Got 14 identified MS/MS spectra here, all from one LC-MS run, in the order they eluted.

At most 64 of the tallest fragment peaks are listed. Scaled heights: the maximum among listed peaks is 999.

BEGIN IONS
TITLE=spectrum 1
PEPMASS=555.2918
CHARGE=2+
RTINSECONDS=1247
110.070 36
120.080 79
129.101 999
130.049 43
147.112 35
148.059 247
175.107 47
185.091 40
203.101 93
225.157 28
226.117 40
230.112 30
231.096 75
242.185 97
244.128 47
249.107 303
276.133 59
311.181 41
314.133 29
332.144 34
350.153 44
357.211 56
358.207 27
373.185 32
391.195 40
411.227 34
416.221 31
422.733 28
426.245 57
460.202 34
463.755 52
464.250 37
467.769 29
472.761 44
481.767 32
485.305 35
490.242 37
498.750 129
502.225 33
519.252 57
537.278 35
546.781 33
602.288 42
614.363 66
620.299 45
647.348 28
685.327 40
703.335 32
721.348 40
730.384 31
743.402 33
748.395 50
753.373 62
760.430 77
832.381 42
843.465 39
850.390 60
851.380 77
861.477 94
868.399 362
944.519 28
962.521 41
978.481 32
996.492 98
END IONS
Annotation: 148.059 = y1 +E | 249.107 = y2 +T | 350.153 = y3 +T | 753.373 = y6 +KFQ | 868.399 = y7 +D | 996.492 = y8 +K | 498.750 = y8^2+ | 242.185 = b2 +LK | 357.211 = b3 +D | 485.305 = b4 +K | 760.430 = b6 +FQ | 861.477 = b7 +T | 962.521 = b8 +T | 481.767 = b8^2+ | 130.049 = y1-H2O | 231.096 = y2-H2O | 332.144 = y3-H2O | 460.202 = y4-H2O | 850.390 = y7-H2O | 851.380 = y7-NH3 | 978.481 = y8-H2O | 225.157 = b2-NH3 | 614.363 = b5-H2O | 743.402 = b6-NH3 | 843.465 = b7-H2O | 422.733 = b7-NH3^2+ | 944.519 = b8-H2O | 472.761 = b8-H2O^2+ | 546.781 = precursor-NH3^2+ | 175.107 = internal-TT-CO | 185.091 = internal-TT-H2O | 203.101 = internal-TT | 230.112 = internal-QT | 244.128 = internal-KD | 276.133 = internal-FQ | 391.195 = internal-DKF | 519.252 = internal-DKFQ | 120.080 = immonium F
Call: LKDKFQTTE
Confidence: 99%

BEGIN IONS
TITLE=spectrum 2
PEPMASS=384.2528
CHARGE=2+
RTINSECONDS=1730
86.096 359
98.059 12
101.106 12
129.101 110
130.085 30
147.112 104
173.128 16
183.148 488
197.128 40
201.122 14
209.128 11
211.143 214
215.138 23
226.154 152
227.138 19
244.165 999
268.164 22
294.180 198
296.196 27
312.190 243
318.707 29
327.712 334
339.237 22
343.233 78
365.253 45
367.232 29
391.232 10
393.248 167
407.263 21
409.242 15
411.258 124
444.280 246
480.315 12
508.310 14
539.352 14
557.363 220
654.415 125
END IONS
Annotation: 147.112 = y1 +K | 244.165 = y2 +P | 343.233 = y3 +V | 444.280 = y4 +T | 557.363 = y5 +I | 654.415 = y6 +P | 327.712 = y6^2+ | 211.143 = b2 +LP | 129.101 = y1-H2O | 130.085 = y1-NH3 | 226.154 = y2-H2O | 227.138 = y2-NH3 | 539.352 = y5-H2O | 318.707 = y6-H2O^2+ | 407.263 = b4-H2O | 183.148 = a2 | 173.128 = internal-TV-CO | 197.128 = internal-VP | 201.122 = internal-TV | 215.138 = internal-IT | 294.180 = internal-PIT-H2O | 312.190 = internal-PIT | 411.258 = internal-PITV | 508.310 = internal-PITVP | 86.096 = immonium L/I | 101.106 = immonium K
Call: LPITVPK
Confidence: 99%

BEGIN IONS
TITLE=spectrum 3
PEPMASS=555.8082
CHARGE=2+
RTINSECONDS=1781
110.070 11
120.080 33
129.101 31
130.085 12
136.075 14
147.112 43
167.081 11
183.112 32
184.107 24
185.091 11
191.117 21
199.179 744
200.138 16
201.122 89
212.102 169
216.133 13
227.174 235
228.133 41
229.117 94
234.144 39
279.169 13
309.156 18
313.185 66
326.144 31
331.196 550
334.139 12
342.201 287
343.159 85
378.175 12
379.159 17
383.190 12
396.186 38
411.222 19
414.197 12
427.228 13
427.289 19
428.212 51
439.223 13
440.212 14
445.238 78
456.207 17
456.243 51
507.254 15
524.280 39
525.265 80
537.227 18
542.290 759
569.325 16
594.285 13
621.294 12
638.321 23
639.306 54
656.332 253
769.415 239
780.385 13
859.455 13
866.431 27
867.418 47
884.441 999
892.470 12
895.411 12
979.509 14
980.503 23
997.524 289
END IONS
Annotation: 147.112 = y1 +K | 234.144 = y2 +S | 331.196 = y3 +P | 445.238 = y4 +N | 542.290 = y5 +P | 656.332 = y6 +N | 769.415 = y7 +L | 884.441 = y8 +D | 997.524 = y9 +L | 227.174 = b2 +IL | 342.201 = b3 +D | 569.325 = b5 +LN | 129.101 = y1-H2O | 130.085 = y1-NH3 | 216.133 = y2-H2O | 313.185 = y3-H2O | 427.228 = y4-H2O | 428.212 = y4-NH3 | 524.280 = y5-H2O | 525.265 = y5-NH3 | 638.321 = y6-H2O | 639.306 = y6-NH3 | 866.431 = y8-H2O | 867.418 = y8-NH3 | 979.509 = y9-H2O | 980.503 = y9-NH3 | 859.455 = b8-H2O | 199.179 = a2 | 167.081 = internal-PS-H2O | 184.107 = internal-NP-CO | 185.091 = internal-PS | 200.138 = internal-LN-CO | 201.122 = internal-LD-CO | 212.102 = internal-NP | 228.133 = internal-LN | 229.117 = internal-LD | 309.156 = internal-PNP | 326.144 = internal-NPN | 343.159 = internal-DLN | 396.186 = internal-PNPS | 440.212 = internal-DLNP | 456.243 = internal-LDLN
Call: ILDLNPNPSK
Confidence: 99%

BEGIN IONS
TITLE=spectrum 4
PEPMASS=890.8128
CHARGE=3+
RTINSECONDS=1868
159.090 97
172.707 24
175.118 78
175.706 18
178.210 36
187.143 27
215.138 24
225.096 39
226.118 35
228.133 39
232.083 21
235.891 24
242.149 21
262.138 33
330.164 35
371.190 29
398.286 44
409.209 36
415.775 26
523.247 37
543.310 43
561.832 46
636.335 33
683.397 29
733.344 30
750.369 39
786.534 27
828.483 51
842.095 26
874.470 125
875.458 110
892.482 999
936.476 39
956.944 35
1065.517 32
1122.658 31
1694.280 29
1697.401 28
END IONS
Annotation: 262.138 = y2 +DK | 409.209 = y3 +F | 523.247 = y4 +N | 636.335 = y5 +L | 750.369 = y6 +N | 936.476 = y8 +SV | 1065.517 = y9 +E | 398.286 = b3 +IKR | 1122.658 = b9 | 561.832 = b9^2+ | 733.344 = y6-NH3
Call: IKRPIKEEQIEQLESVNLNFDK
Confidence: 90%

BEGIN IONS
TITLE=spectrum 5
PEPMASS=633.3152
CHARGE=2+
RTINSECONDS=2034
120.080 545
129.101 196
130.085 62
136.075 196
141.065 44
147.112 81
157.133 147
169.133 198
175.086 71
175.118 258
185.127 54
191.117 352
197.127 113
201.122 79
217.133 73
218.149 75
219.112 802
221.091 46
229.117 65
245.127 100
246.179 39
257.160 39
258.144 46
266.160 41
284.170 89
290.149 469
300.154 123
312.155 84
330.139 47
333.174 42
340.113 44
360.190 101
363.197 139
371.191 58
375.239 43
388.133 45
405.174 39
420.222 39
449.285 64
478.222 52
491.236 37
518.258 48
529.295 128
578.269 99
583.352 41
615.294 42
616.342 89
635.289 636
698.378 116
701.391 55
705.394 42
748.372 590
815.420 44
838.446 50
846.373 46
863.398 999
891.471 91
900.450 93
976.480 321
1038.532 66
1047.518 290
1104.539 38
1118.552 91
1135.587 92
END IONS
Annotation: 175.118 = y1 +R | 491.236 = y4 +NAM | 578.269 = y5 +S | 635.289 = y6 +G | 748.372 = y7 +I | 863.398 = y8 +D | 976.480 = y9 +I | 1047.518 = y10 +A | 1118.552 = y11 +A | 219.112 = b2 +FA | 290.149 = b3 +A | 518.258 = b5 +ID | 846.373 = y8-NH3 | 191.117 = a2 | 157.133 = internal-AI-CO | 185.127 = internal-AI | 201.122 = internal-ID-CO | 229.117 = internal-ID | 258.144 = internal-IGS | 300.154 = internal-AID | 330.139 = internal-GSNA | 371.191 = internal-AAID | 120.080 = immonium F
Call: FAAIDIGSNAMR
Confidence: 99%

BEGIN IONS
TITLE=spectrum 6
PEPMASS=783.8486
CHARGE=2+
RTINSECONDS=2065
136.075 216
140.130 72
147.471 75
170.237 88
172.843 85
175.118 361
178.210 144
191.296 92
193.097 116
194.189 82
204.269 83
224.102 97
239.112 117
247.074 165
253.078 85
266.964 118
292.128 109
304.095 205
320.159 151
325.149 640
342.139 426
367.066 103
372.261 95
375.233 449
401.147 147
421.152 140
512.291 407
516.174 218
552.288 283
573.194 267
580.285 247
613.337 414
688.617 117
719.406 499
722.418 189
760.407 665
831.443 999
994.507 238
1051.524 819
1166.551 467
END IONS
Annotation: 175.118 = y1 +R | 375.233 = y3 +SI | 512.291 = y4 +H | 613.337 = y5 +T | 760.407 = y6 +F | 831.443 = y7 +A | 994.507 = y8 +Y | 1051.524 = y9 +G | 1166.551 = y10 +D | 401.147 = b4 | 516.174 = b5 +D | 573.194 = b6 +G | 253.078 = b3-NH3 | 239.112 = internal-TH | 247.074 = internal-MD | 292.128 = internal-GYA | 304.095 = internal-MDG | 320.159 = internal-AFT | 136.075 = immonium Y
Call: [-17.0265]-QSAMDGYAFTHSIR
Confidence: 99%

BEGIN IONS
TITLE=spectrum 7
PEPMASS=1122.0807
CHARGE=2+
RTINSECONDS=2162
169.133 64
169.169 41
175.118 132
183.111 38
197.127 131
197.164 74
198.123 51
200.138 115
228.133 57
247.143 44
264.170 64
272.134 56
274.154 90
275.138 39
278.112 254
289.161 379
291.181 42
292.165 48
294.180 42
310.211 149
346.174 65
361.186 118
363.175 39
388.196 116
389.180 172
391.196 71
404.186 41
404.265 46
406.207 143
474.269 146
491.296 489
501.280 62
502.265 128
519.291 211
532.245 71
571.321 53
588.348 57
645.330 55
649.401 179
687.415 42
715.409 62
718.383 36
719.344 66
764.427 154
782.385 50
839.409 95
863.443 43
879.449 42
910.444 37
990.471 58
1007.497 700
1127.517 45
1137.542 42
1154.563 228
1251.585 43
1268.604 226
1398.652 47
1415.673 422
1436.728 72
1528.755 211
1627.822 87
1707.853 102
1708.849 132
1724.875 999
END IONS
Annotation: 175.118 = y1 +R | 289.161 = y2 +N | 404.186 = y3 +D | 532.245 = y4 +Q | 645.330 = y5 +I | 782.385 = y6 +H | 839.409 = y7 +G | 910.444 = y8 +A | 1007.497 = y9 +P | 1154.563 = y10 +F | 1268.604 = y11 +N | 1415.673 = y12 +F | 1528.755 = y13 +I | 1627.822 = y14 +V | 1724.875 = y15 +P | 292.165 = b2 +KY | 406.207 = b3 +N | 519.291 = b4 +I | 715.409 = b6 +PV | 272.134 = y2-NH3 | 990.471 = y9-NH3 | 1137.542 = y10-NH3 | 1251.585 = y11-NH3 | 1398.652 = y12-NH3 | 1707.853 = y15-NH3 | 274.154 = b2-H2O | 275.138 = b2-NH3 | 388.196 = b3-H2O | 389.180 = b3-NH3 | 501.280 = b4-H2O | 502.265 = b4-NH3 | 264.170 = a2 | 491.296 = a4 | 687.415 = a6 | 169.133 = internal-PV-CO | 197.127 = internal-PV | 200.138 = internal-NI-CO | 228.133 = internal-NI | 278.112 = internal-YN | 310.211 = internal-IPV | 363.175 = internal-PAGH | 391.196 = internal-YNI | 474.269 = internal-VIFN | 571.321 = internal-PVIFN | 718.383 = internal-PVIFNF | 1708.849 = y15-NH3 isotope
Call: KYNIPVIFNFPAGHIQDNR
Confidence: 99%

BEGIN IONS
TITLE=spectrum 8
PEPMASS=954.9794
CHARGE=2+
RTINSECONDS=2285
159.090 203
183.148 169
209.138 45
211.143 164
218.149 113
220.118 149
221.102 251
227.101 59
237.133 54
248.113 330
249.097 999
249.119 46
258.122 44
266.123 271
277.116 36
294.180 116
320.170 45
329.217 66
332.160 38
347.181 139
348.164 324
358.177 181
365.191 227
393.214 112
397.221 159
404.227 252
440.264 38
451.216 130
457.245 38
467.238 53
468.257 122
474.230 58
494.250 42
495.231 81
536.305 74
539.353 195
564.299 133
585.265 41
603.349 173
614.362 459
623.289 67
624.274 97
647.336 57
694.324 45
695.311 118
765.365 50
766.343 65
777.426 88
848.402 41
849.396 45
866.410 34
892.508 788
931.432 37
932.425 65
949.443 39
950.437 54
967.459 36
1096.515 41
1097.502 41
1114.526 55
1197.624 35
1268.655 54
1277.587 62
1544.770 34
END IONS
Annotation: 218.149 = y2 +AK | 404.227 = y3 +W | 614.362 = y5 +PL | 777.426 = y6 +Y | 1197.624 = y10 | 1268.655 = y11 +A | 1544.770 = y13 +FE | 266.123 = b2 +QH | 365.191 = b3 +V | 248.113 = b2-H2O | 249.097 = b2-NH3 | 347.181 = b3-H2O | 348.164 = b3-NH3 | 494.250 = b4-H2O | 495.231 = b4-NH3 | 623.289 = b5-H2O | 624.274 = b5-NH3 | 694.324 = b6-H2O | 695.311 = b6-NH3 | 765.365 = b7-H2O | 766.343 = b7-NH3 | 866.410 = b8-H2O | 967.459 = b9-H2O | 1114.526 = b10-H2O | 1277.587 = b11-H2O | 183.148 = internal-PL-CO | 209.138 = internal-HV-CO | 211.143 = internal-PL | 237.133 = internal-HV | 258.122 = internal-WA | 277.116 = internal-FE | 397.221 = internal-PLW | 468.257 = internal-PLWA | 159.090 = immonium W
Call: QHVFEAATTFYPLWAK
Confidence: 99%

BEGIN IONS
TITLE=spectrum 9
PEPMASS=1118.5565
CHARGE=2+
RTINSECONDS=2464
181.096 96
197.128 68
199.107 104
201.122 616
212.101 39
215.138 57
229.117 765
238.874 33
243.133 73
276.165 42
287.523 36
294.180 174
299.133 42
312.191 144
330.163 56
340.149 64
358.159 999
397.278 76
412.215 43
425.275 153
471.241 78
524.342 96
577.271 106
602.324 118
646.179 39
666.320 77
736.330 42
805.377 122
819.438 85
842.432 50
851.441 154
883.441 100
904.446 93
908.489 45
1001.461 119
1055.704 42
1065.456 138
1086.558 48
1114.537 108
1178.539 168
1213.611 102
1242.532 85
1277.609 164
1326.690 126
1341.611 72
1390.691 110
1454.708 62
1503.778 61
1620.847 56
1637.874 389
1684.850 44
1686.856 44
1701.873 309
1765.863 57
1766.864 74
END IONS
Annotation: 666.320 = y5 | 1242.532 = y10 | 1341.611 = y11 +V | 1765.863 = y15 | 883.441 = y15^2+ | 229.117 = b2 +DL | 358.159 = b3 +E | 471.241 = b4 +I | 602.324 = y5-CH4SO | 1065.456 = y9-CH4SO | 1178.539 = y10-CH4SO | 1277.609 = y11-CH4SO | 1390.691 = y12-CH4SO | 1503.778 = y13-CH4SO | 1701.873 = y15-CH4SO | 851.441 = y15-CH4SO^2+ | 340.149 = b3-H2O | 201.122 = a2 | 330.163 = a3 | 1086.558 = precursor-CH4SO^2+ | 181.096 = internal-PT-H2O | 197.128 = internal-TI-H2O | 199.107 = internal-PT | 215.138 = internal-TI | 243.133 = internal-LE | 294.180 = internal-IPT-H2O | 312.191 = internal-IPT | 425.275 = internal-IPTI | 524.342 = internal-PTILV | 1766.864 = y15 isotope
Call: DLEIPTILVINM[+15.9949]SDRM[+15.9949]ESK
Confidence: 90%

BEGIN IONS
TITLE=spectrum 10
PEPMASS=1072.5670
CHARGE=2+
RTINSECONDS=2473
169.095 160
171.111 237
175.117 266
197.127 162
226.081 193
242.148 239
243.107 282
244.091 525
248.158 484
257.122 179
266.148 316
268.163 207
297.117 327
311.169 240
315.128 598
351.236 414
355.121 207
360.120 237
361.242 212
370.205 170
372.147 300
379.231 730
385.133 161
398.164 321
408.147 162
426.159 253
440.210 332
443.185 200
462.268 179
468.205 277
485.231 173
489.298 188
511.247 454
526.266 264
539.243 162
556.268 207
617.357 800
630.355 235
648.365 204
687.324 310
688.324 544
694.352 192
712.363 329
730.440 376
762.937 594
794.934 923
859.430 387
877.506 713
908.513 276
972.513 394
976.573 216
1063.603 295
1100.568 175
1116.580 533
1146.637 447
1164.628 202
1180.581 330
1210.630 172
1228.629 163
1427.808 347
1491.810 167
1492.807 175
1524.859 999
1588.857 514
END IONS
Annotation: 248.158 = y2 +TK | 361.242 = y3 +L | 489.298 = y4 +Q | 617.357 = y6 +GA | 730.440 = y7 +I | 877.506 = y8 +F | 976.573 = y9 +V | 1063.603 = y10 +S | 1210.630 = y11 +M[+15.9949] | 1491.810 = y14 +PAI | 1588.857 = y15 +P | 794.934 = y15^2+ | 171.111 = b2 +LG | 242.148 = b3 +A | 485.231 = b5 +NE | 556.268 = b6 +A | 1146.637 = y11-CH4SO | 1427.808 = y14-CH4SO | 1524.859 = y15-CH4SO | 762.937 = y15-CH4SO^2+ | 468.205 = b5-NH3 | 539.243 = b6-NH3 | 243.107 = internal-GAN | 257.122 = internal-GAQ | 266.148 = internal-APP | 297.117 = internal-ANE-H2O | 315.128 = internal-ANE | 370.205 = internal-IGAQ | 372.147 = internal-GANE | 379.231 = internal-PPAI | 526.266 = internal-PPAIM[+15.9949] | 1492.807 = y14 isotope
Call: LGANEAPPAIM[+15.9949]SVFIGAQLTK
Confidence: 99%

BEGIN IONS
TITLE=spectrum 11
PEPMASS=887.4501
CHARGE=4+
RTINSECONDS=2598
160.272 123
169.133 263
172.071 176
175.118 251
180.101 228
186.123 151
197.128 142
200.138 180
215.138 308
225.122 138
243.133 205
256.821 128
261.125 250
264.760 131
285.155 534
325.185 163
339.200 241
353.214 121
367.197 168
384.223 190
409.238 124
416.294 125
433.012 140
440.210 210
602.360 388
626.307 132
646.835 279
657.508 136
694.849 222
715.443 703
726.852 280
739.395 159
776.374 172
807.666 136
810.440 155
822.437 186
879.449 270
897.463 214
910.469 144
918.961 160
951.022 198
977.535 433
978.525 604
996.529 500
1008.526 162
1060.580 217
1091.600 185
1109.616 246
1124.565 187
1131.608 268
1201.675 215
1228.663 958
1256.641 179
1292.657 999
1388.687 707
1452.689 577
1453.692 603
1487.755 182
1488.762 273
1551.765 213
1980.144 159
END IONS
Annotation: 175.118 = y1 +R | 416.294 = y3 +LK | 602.360 = y5 +GE | 715.443 = y6 +L | 977.535 = y8 +FD | 1124.565 = y9 +M[+15.9949] | 1292.657 = y11 +PA | 646.835 = y11^2+ | 1452.689 = y12 +C[+57.0215] | 726.852 = y12^2+ | 1551.765 = y13 +V | 776.374 = y13^2+ | 243.133 = b2 +EL | 810.440 = b7 | 897.463 = b8 +S | 996.529 = b9 +V | 1109.616 = b10 +L | 1256.641 = b11 +M[+15.9949] | 200.138 = y3-NH3^2+ | 1131.608 = y10-CH4SO | 1228.663 = y11-CH4SO | 1388.687 = y12-CH4SO | 694.849 = y12-CH4SO^2+ | 1487.755 = y13-CH4SO | 225.122 = b2-H2O | 353.214 = b3-H2O | 339.200 = b6-H2O^2+ | 879.449 = b8-H2O | 978.525 = b9-H2O | 1091.600 = b10-H2O | 215.138 = a2 | 169.133 = internal-PV-CO | 172.071 = internal-GN | 197.128 = internal-PV | 261.125 = internal-LM[+15.9949] | 285.155 = internal-GNL | 325.185 = internal-PVQ | 384.223 = internal-VGNL | 440.210 = internal-PVQD | 626.307 = internal-PVQDSV | 1453.692 = y12 isotope | 1488.762 = y13-CH4SO isotope
Call: ELKPVQDSVLM[+15.9949]IENVGNLVC[+57.0215]PAM[+15.9949]FDLGELKR
Confidence: 99%

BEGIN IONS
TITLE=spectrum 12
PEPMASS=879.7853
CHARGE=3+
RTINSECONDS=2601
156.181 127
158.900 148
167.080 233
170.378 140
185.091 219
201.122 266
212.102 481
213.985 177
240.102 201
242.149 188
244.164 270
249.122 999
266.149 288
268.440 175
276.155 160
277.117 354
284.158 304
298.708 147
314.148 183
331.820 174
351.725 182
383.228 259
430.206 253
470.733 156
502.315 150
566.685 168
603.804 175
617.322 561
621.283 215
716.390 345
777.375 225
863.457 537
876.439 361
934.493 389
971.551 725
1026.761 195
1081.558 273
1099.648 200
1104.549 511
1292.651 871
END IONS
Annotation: 244.164 = y2 +PK | 617.322 = y6 | 716.390 = y7 +V | 863.457 = y8 +F | 934.493 = y9 +A | 1081.558 = y10 +F | 1292.651 = y12 +PN | 621.283 = b5 | 777.375 = b7 +VG | 876.439 = b8 +V | 1104.549 = b10 +ID | 430.206 = b8-NH3^2+ | 212.102 = internal-PN | 242.149 = internal-IQ | 249.122 = internal-EF-CO | 277.117 = internal-EF
Call: DKTEFVGVIDIQPNFAFVSTANPK
Confidence: 90%

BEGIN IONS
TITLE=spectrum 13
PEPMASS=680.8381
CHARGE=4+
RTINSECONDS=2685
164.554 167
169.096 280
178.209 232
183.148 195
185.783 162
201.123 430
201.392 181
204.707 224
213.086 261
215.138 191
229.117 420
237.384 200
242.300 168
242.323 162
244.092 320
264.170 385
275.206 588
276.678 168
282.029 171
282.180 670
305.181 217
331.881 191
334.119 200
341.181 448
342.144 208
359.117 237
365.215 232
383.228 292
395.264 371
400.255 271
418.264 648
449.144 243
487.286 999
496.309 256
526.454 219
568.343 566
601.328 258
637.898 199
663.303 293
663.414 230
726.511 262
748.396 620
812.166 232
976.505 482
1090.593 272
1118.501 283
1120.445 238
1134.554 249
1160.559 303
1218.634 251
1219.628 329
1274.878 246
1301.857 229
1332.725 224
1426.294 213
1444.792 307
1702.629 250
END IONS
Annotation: 275.206 = y2 +KK | 487.286 = y4 +PD | 601.328 = y5 +N | 748.396 = y6 +F | 976.505 = y8 +DL | 1218.634 = y10 +EL | 1444.792 = y12 +LL | 229.117 = b2 +ID | 201.123 = a2 | 341.181 = internal-PDK | 359.117 = internal-DQD | 449.144 = internal-M[+15.9949]WD | 1219.628 = y10 isotope
Call: IDQDDIM[+15.9949]WDKLLELDLFNPDKK
Confidence: 90%

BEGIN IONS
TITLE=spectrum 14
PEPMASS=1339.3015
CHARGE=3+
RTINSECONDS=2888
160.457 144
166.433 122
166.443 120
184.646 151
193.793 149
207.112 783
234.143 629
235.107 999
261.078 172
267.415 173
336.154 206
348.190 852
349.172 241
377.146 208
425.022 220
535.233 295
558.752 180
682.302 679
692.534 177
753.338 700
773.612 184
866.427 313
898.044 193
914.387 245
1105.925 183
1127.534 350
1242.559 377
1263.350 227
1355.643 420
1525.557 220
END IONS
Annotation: 234.143 = y2 +SK | 349.172 = y3 +D | 535.233 = y5 +DA | 682.302 = y6 +F | 753.338 = y7 +A | 866.427 = y8 +L | 1127.534 = y10 +NF | 1242.559 = y11 +D | 1355.643 = y12 +I | 235.107 = b2 +AY | 348.190 = b3 +L | 207.112 = a2 | 336.154 = internal-FTS | 377.146 = internal-DNF
Call: AYLFTSESVSEGHPDKVADQISDALIDNFLAFDADSK
Confidence: 90%

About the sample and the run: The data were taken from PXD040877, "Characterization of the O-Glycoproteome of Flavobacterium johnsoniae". Biological source: Flavobacterium johnsoniae UW101. Recorded for this sample: strain: UW101; material: soluble fraction; extract: SDS-PAGE gel bands, trypsin digest. Cleavage enzyme: trypsin. Recorded on Orbitrap Fusion Lumos.